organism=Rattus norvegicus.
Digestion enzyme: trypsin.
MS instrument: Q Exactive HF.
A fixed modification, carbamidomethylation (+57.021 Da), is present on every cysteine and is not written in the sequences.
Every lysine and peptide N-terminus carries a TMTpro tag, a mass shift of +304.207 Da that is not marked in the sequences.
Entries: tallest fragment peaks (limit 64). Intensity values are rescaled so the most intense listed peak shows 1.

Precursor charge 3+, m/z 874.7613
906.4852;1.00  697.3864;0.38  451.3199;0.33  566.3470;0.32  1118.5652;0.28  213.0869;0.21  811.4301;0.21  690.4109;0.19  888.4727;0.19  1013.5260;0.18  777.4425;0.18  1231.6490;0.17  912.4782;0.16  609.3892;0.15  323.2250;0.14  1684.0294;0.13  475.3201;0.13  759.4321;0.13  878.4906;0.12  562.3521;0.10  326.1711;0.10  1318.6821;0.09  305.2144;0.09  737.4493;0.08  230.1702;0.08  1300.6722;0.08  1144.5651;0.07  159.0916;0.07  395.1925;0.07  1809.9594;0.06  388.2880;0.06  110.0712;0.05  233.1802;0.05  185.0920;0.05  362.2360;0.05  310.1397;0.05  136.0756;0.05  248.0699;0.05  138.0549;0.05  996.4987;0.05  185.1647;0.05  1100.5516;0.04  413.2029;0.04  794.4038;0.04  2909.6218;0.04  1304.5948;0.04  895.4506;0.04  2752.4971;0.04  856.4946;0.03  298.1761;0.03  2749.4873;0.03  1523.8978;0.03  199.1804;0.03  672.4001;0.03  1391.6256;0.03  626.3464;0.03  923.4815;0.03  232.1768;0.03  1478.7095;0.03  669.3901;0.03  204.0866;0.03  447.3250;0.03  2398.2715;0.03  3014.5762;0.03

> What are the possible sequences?
GISQSEPDLSCMTTNMDK - 99%

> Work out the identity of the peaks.
185.09	int. PD-CO
213.09	int. PD
248.07	int. SC
305.21	intact tag
326.17	int. PDL
362.24	b_1
413.20	int. PDLS
447.33	a_2
451.32	y_1
475.32	b_2
562.35	b_3
566.35	y_2
672.40	b_4-H2O
690.41	b_4
697.39	y_3
759.43	b_5-H2O
777.44	b_5
794.40	y_4-NH3
811.43	y_4
878.49	a_6
888.47	b_6-H2O
895.45	y_5-NH3
906.49	b_6
912.48	y_5
996.50	y_6-NH3
1013.53	y_6
1100.55	b_8-H2O
1118.57	b_8
1144.57	y_7
1231.65	b_9
1300.67	b_10-H2O
1304.59	y_8
1318.68	b_10
1391.63	y_9
1478.71	b_11

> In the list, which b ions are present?
b1, b2, b3, b4, b5, b6, b8, b9, b10 and b11.

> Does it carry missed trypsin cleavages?
Missed sites: 0.

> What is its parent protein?
Voltage-dependent R-type calcium channel subunit alpha-1E (Cacna1e, Q07652), residues 997 to 1014.